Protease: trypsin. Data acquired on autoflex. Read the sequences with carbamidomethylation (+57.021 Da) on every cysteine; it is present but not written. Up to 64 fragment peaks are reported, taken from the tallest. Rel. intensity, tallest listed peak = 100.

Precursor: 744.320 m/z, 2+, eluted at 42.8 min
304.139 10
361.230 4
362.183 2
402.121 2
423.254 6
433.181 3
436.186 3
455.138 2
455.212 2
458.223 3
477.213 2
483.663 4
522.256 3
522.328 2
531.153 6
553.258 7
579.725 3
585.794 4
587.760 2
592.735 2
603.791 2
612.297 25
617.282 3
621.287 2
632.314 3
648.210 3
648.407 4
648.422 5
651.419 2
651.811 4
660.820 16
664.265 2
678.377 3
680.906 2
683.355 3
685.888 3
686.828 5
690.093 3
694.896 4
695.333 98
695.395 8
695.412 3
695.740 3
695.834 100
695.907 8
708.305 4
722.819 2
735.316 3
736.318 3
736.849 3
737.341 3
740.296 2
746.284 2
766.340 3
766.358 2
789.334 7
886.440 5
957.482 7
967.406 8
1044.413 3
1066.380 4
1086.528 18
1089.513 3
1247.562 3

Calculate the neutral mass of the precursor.
The calculation (m/z − 1.00728) × 2 returns 1486.625 Da.

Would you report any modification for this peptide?
Yes. Modification(s): phosphorylation on S1.

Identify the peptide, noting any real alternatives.
S[Phospho]PHEAGFCVYLK [99%]

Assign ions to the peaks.
| m/z | ion |
|---|---|
| 423.254 | y3 +YLK |
| 522.328 | y4 +V |
| 886.440 | y7 +GFC |
| 957.482 | y8 +A |
| 1086.528 | y9 +E |
| 612.297 | y10^2 +H |
| 660.820 | y11^2 +P |
| 402.121 | b3 +S[Phospho]PH |
| 531.153 | b4 +E |
| 483.663 | b8^2 |
| 603.791 | y10-NH3^2 |
| 651.811 | y11-H2O^2 |
| 304.139 | b3-H3PO4 |
| 433.181 | b4-H3PO4 |
| 708.305 | b7-H3PO4 |
| 967.406 | b9-H3PO4 |
| 695.333 | precursor-H3PO4^2 |
| 735.316 | precursor-H2O^2 |

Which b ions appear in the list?
b3, b4 and b8.

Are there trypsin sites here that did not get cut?
None.

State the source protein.
RNA-binding protein 12 (RBM12, Q9NTZ6), residues 424 to 435.

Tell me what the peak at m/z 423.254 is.
For m/z 423.254, the assignment is y3: the last 3 residues (YLK), charge 1+.